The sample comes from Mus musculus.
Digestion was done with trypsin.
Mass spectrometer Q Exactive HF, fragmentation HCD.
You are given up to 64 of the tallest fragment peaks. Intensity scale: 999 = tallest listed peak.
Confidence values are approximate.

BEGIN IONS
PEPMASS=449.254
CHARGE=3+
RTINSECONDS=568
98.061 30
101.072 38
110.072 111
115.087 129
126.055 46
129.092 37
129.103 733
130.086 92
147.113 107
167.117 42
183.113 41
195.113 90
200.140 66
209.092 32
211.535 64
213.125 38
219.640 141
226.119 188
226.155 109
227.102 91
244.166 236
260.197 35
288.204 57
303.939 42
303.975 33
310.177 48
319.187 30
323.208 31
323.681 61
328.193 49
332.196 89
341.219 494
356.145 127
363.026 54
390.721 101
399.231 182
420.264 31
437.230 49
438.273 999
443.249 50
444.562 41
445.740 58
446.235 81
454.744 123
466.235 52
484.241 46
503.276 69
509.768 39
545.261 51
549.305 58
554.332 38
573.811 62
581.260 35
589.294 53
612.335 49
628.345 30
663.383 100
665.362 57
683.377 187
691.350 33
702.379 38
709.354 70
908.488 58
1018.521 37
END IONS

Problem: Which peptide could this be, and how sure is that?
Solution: AKKPEEPQPPPK
Confidence: near certain, 99%

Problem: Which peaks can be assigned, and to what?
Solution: 101.072 imm(Q) | 129.103 y1-H2O | 130.086 y1-NH3 | 147.113 y1 | 167.117 int PP-CO | 183.113 b2-NH3 | 195.113 int PP | 200.140 b2 | 209.092 int PE-H2O | 219.640 y4++ | 226.119 int PQ | 226.155 y2-H2O | 227.102 int PE | 244.166 y2 | 323.208 y3-H2O | 323.681 y6-NH3++ | 332.196 y6++ | 341.219 y3 | 356.145 int PEE | 390.721 b7++ | 420.264 y4-H2O | 438.273 y4 | 443.249 parent-H2O+++ | 445.740 b8-H2O++ | 446.235 b8-NH3++ | 454.744 b8++ | 484.241 int KPEE | 503.276 b9++ | 509.768 y9++ | 549.305 y5-NH3 | 554.332 b5 | 573.811 y10++ | 581.260 int PEEPQ | 663.383 y6 | 665.362 b6-H2O | 683.377 b6 | 908.488 b8 | 1018.521 y9